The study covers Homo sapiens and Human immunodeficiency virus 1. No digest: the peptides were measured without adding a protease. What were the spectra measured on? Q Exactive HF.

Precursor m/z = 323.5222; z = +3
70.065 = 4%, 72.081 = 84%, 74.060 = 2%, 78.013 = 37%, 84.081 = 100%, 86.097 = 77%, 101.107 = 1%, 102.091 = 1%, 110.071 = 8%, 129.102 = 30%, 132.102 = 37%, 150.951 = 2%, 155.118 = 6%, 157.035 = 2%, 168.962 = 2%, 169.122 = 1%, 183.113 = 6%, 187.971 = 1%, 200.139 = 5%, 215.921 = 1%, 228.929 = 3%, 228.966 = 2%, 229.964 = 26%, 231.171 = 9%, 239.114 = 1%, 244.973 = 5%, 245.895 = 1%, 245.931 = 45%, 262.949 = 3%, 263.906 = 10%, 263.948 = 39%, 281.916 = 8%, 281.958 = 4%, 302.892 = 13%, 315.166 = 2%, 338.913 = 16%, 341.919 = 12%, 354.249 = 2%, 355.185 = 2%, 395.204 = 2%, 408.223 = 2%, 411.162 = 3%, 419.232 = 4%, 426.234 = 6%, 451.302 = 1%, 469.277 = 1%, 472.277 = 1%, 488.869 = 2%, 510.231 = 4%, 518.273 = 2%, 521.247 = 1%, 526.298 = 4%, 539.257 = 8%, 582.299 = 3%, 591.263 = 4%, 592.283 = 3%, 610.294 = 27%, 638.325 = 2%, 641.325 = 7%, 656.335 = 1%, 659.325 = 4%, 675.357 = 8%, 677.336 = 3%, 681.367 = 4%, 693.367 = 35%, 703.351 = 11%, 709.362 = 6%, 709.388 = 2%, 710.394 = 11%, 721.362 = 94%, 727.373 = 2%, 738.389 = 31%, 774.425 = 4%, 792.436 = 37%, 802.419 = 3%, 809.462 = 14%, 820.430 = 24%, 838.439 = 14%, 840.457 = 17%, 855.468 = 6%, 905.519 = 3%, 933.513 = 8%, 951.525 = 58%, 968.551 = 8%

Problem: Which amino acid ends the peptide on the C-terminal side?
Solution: Residue: leucine or isoleucine (L/I).

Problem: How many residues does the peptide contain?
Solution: 9 residues long.

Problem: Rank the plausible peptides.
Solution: KAKDGTHVL [0.99]

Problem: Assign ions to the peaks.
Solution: 72.081 [Imm-V], 74.060 [Imm-T], 84.081 [Imm-K-17], 86.097 [Imm-L/I], 101.107 [a1], 110.071 [Imm-H], 132.102 [y1], 183.113 [b2-17], 200.139 [b2], 231.171 [y2], 315.166 [int(AKD)], 395.204 [int(GTHV)], 411.162 [int(DGTH)], 419.232 [b8(2+)], 426.234 [b4-17], 469.277 [y4], 526.298 [y5], 641.325 [y6], 710.394 [a7], 721.362 [b7-17], 738.389 [b7], 820.430 [b8-17], 840.457 [y8], 968.551 [precursor]

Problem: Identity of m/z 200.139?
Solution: The annotation at m/z 200.139 is b2, which stands for the first 2 residues (KA), charge 1+.